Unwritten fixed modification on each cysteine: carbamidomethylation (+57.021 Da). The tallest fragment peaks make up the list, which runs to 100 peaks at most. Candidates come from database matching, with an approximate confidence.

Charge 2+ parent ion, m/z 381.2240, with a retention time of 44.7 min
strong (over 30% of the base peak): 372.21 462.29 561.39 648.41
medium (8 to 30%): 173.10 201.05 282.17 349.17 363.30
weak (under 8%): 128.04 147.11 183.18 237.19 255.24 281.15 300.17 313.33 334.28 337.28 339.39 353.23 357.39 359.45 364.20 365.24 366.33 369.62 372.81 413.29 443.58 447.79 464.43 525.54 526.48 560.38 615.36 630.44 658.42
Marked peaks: [(147.11, "y1"), (349.17, "y3"), (462.29, "y4"), (561.39, "y5"), (281.15, "y5(2+)"), (648.41, "y6"), (201.05, "b2"), (300.17, "b3"), (413.29, "b4"), (630.44, "y6-H2O"), (282.17, "b3-H2O"), (173.10, "a2"), (372.21, "precursor-H2O(2+)")]
Candidate peptides:
1. ISVLSDK (prob. 99%)
Mods: none; Formula: C33H60N8O12; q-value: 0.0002; Stretches of unproven order: S5-D6

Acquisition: Sampled organism(s): Staphylococcus aureus subsp. aureus str. Newman. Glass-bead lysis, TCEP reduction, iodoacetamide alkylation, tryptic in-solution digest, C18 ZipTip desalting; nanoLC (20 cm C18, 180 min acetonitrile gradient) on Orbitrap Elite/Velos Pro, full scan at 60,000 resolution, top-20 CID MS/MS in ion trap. Digestion: trypsin. Fragmentation used: CID. Low-resolution MS/MS; allow 0.5 m/z on fragment masses.